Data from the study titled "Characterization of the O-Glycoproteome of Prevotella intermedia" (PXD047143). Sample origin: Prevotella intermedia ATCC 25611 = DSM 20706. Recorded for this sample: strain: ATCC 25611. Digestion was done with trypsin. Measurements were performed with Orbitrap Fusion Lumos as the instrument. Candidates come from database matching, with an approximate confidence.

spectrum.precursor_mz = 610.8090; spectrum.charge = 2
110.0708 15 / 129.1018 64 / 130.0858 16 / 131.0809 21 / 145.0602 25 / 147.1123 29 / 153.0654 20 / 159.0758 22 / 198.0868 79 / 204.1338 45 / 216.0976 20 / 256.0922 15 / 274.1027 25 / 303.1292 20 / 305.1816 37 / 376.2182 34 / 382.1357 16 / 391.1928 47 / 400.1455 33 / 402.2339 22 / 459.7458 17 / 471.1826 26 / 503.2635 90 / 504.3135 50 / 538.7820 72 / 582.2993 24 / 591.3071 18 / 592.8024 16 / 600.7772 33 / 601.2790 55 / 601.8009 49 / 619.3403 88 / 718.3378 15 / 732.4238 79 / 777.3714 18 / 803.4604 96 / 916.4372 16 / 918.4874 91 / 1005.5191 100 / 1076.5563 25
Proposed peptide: GSASDAIDKATGK 99%
Molecular formula: C49H85N15O21 | Mass error: -0.8 ppm | Matched intensity: 84% | Backbone bonds with an ion: 12 of 12 | Precursor neutral mass: 1219.603 Da | Residues the ladder does not order: none
Fragment matches:
110.0708 15 <?> / 129.1018 64 <y1-H2O+> / 130.0858 16 <y1-NH3+> / 131.0809 21 <int(SA-CO)> / 145.0602 25 <b2+> / 147.1123 29 <y1+> / 153.0654 20 <?> / 159.0758 22 <int(SA)> / 198.0868 79 <b3-H2O+> / 204.1338 45 <y2+> / 216.0976 20 <b3+> / 256.0922 15 <int(ASD-H2O)> / 274.1027 25 <int(ASD)> / 303.1292 20 <b4+> / 305.1816 37 <y3+> / 376.2182 34 <y4+> / 382.1357 16 <?> / 391.1928 47 <?> / 400.1455 33 <b5-H2O+> / 402.2339 22 <y8++> / 459.7458 17 <y9++> / 471.1826 26 <b6-H2O+> / 503.2635 90 <y10++> / 504.3135 50 <y5+> / 538.7820 72 <y11++> / 582.2993 24 <y12++> / 591.3071 18 <?> / 592.8024 16 <?> / 600.7772 33 <?> / 601.2790 55 <?> / 601.8009 49 <precursor-H2O++> / 619.3403 88 <y6+> / 718.3378 15 <?> / 732.4238 79 <y7+> / 777.3714 18 <?> / 803.4604 96 <y8+> / 916.4372 16 <b10+> / 918.4874 91 <y9+> / 1005.5191 100 <y10+> / 1076.5563 25 <y11+>